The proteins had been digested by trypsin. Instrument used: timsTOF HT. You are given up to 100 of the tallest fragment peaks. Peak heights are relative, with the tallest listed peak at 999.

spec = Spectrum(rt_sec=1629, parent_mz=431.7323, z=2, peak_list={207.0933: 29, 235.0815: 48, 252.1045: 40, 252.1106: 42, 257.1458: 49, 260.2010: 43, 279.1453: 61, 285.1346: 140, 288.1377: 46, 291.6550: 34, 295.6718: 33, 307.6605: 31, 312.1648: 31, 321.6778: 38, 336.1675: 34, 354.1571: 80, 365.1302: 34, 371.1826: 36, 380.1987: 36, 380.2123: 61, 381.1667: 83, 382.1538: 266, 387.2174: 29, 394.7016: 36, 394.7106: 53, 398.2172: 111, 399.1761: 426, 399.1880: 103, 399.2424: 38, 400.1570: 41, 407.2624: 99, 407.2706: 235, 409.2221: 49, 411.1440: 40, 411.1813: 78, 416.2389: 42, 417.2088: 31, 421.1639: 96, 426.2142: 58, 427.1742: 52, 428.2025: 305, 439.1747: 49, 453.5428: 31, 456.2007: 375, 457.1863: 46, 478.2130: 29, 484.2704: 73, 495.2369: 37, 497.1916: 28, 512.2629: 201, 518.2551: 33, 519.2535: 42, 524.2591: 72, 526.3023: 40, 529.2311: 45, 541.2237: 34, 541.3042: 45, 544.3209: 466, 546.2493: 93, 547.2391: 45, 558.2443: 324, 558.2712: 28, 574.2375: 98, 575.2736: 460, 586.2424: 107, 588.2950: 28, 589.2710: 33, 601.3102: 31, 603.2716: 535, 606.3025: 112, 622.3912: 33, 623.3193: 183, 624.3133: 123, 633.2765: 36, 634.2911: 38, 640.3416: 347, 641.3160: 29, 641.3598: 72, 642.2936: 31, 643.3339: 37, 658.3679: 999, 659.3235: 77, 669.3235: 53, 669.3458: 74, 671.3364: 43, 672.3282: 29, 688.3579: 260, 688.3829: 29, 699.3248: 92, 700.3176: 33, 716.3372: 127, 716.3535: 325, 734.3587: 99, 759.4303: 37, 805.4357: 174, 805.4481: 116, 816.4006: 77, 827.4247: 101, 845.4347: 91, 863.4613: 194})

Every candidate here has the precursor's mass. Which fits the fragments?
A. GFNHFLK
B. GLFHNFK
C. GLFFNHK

GFNHFLK, listed as A. Counting the matched b and y ions gives 8 for A, 2 for B and 3 for C.

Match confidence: near certain, 99%
Identified fragments: 658.3679 (y5); 603.2716 (b5); 544.3209 (y4); 575.2736 (a5); 399.1761 (internal-FNH); 456.2007 (b4); 716.3535 (b6); 428.2025 (a4); 688.3579 (a6); 512.2629 (internal-NHFL); 805.4357 (y6); 398.2172 (internal-HFL); 586.2424 (b5-NH3); 407.2624 (y3); 546.2493 (internal-FNHF); 699.3248 (b6-NH3); 394.7106 (y6-NH3++); 439.1747 (b4-NH3); 260.2010 (y2)